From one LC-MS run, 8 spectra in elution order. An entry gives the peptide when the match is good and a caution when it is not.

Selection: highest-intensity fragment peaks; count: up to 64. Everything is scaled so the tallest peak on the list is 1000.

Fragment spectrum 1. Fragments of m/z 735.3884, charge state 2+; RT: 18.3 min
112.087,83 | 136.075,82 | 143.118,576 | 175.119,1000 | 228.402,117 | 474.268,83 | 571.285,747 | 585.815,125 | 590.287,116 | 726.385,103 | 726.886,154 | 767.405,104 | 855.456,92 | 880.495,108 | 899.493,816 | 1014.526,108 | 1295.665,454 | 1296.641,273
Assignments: Imm-R-NH3 112.087, y1 175.119, b4 571.285, y10^2 585.815, y5 590.287, precursor-H2O^2 726.385, precursor-NH3^2 726.886, b6 767.405, b7 880.495, y8 899.493, y9 1014.526, b11 1295.665
Candidate: LE(cam)RDPVITQADR
Confidence: weak
Close rivals: (cam)-LERDPVITQADR - very weak
Same sequence; the site is what is uncertain.

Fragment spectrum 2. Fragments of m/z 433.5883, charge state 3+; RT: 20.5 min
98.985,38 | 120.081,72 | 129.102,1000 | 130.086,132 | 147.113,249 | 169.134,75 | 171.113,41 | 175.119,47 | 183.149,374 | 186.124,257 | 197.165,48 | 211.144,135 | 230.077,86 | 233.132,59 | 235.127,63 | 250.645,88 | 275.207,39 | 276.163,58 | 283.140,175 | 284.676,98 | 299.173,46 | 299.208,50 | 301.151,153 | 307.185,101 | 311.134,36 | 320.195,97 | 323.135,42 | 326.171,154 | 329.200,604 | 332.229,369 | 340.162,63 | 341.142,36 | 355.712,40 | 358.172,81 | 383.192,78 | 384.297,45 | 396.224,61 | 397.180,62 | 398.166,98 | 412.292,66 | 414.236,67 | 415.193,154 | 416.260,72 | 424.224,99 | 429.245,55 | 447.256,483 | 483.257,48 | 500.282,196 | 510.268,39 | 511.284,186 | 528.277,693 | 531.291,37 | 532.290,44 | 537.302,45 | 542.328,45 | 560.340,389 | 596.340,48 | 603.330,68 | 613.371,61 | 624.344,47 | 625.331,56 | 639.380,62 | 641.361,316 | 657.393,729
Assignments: y1-H2O 129.102, y1-NH3 130.086, y1 147.113, int. GL 171.113, int. LP-CO 183.149, int. KG 186.124, int. LP 211.144, b2 230.077, y2 275.207, int. KGL 299.208, int. DKG 301.151, y6-H2O^2 320.195, int. PLD 326.171, y6^2 329.200, y3 332.229, b3-H2O 340.162, b3-NH3 341.142, b3 358.172, int. PLDG 383.192, b4-H2O 397.180, b4-NH3 398.166, int. KGLL 412.292, int. DKGL 414.236, b4 415.193, y4-H2O 429.245, y4 447.256, a5 500.282, b5-H2O 510.268, int. PLDGK 511.284, b5 528.277, y5-H2O 542.328, y5 560.340, a6 613.371, y6-H2O 639.380, b6 641.361, y6 657.393
Candidate: NDKGLLPLDGKK picked at isotope +1
Confidence: very strong

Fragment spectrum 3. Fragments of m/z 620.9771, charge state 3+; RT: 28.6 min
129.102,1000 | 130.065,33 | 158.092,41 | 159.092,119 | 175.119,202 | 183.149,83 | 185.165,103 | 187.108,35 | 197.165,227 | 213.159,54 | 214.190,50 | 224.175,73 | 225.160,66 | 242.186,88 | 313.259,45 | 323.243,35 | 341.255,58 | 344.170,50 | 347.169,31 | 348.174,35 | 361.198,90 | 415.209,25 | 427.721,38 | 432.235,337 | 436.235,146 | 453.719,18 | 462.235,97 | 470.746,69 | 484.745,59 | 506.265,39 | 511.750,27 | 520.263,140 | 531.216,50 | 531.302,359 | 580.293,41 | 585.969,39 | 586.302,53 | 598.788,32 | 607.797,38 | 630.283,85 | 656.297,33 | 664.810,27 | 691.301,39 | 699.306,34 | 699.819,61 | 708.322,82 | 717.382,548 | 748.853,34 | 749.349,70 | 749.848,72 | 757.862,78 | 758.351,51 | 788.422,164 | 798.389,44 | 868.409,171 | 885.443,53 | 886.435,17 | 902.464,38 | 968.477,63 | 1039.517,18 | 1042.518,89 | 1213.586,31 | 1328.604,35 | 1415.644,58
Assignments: no assignments
Candidate: no peptide assigned

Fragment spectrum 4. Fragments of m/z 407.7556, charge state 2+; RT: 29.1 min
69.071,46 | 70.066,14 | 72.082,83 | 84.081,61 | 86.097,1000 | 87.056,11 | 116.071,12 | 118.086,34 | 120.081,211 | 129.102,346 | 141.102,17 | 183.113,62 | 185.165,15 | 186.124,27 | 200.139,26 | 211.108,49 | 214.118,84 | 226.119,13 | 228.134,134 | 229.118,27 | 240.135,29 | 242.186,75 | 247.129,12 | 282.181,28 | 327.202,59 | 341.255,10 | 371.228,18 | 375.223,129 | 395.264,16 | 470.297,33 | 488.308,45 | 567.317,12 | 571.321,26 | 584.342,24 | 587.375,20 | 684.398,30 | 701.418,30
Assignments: Imm-V 72.082, Imm-K-NH3 84.081, Imm-L/I 86.097, Imm-N 87.056, y1 118.086, int. NV-CO 186.124, a2 200.139, b2-NH3 211.108, int. NV 214.118, b2 228.134, y2-H2O 229.118, int. IK 242.186, y2 247.129, b3 327.202, int. VIK 341.255, int. IKE 371.228, y3 375.223, y4-H2O 470.297, y4 488.308, y5 587.375, y6-NH3 684.398, y6 701.418
Candidate: INVIKEV
Confidence: very strong

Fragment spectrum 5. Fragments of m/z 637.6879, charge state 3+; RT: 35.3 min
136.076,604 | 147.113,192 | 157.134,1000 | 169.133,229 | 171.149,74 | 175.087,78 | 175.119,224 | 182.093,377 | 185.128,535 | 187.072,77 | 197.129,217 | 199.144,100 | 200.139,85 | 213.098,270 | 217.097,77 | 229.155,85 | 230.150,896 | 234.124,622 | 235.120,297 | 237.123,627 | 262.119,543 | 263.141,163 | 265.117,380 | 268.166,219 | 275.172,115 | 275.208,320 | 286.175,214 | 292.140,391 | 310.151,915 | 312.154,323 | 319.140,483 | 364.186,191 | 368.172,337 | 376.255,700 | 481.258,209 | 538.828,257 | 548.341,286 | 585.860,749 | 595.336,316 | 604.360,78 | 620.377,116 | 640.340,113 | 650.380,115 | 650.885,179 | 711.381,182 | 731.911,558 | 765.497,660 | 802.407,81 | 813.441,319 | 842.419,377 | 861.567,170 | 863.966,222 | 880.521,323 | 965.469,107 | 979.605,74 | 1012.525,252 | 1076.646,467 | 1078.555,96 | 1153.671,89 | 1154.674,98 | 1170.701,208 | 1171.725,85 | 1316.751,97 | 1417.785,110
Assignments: Imm-Y 136.076, a2 157.134, b2 185.128, y2 213.098, b3-H2O 268.166, b3 286.175, y3-H2O 292.140, y3 310.151, y11^2 585.860, y12^2 650.380, y12^2 13C 650.885, y13^2 731.911, y14^2 813.441, y15^2 863.966, y11 1170.701
Candidate: ALTYYEPGLRPVLKPHG
Confidence: strong

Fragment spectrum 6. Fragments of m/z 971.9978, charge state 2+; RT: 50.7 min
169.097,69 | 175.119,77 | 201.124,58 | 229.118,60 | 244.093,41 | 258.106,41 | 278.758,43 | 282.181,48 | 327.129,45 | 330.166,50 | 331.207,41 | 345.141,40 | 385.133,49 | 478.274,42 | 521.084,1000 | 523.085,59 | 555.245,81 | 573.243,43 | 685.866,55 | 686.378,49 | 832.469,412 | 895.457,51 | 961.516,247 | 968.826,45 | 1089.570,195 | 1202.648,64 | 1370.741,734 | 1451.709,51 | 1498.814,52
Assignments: int. AP 169.097, y1 175.119, a2 201.124, b2 229.118, int. N(deam)GA 244.093, int. PAI 282.181, b3 330.166, y3 331.207, int. TN(deam)GA 345.141, y4 478.274, b6-H2O 555.245, b6 573.243, y13^2 685.866, y8 832.469, y9 961.516, y10 1089.570, y11 1202.648, y13 1370.741, y15 1498.814
Candidate: VETN(deam)GAPAIQEPSGLFGVR
Confidence: strong

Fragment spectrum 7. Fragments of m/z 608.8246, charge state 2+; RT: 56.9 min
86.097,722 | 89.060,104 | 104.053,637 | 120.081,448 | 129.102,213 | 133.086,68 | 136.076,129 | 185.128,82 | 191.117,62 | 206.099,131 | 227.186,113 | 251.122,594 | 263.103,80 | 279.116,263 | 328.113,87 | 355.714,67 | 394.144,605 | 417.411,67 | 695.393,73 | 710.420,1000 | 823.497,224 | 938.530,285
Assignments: Imm-L/I 86.097, Imm-M 104.053, Imm-F 120.081, a2 251.122, int. FD 263.103, b2 279.116, y6^2 355.714, b3 394.144, y6 710.420, y7 823.497, y8 938.530
Candidate: MFDLPERPVL
Confidence: moderate

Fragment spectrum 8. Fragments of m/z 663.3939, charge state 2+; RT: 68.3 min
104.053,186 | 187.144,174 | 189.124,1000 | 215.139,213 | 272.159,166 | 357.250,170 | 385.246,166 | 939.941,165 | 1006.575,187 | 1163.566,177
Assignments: a2 187.144, y2 189.124, b2 215.139, b3 272.159, a4 357.250, b4 385.246, b12-H2O 1006.575
Candidate: TLGLIGAGNIGGIVA
Confidence: strong

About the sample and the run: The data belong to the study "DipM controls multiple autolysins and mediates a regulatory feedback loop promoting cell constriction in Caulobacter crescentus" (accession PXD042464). Origin (species): Caulobacter vibrioides. The study maps protein interaction partners of the cell-division regulator DipM and its autolysin targets in Caulobacter crescentus by crosslinking co-immunoprecipitation and mass spectrometry. These runs belong to the SdpA-FLAG bait experiment, in which the FLAG-tagged lytic transglycosylase SdpA is compared with an untagged SdpA control strain. Recorded for this sample: strain: NA1000 derivative; material: cells; extract: anti-FLAG co-immunoprecipitation after formaldehyde crosslinking. Proteins were digested with trypsin. Instrument and fragmentation method: Q Exactive Plus, HCD.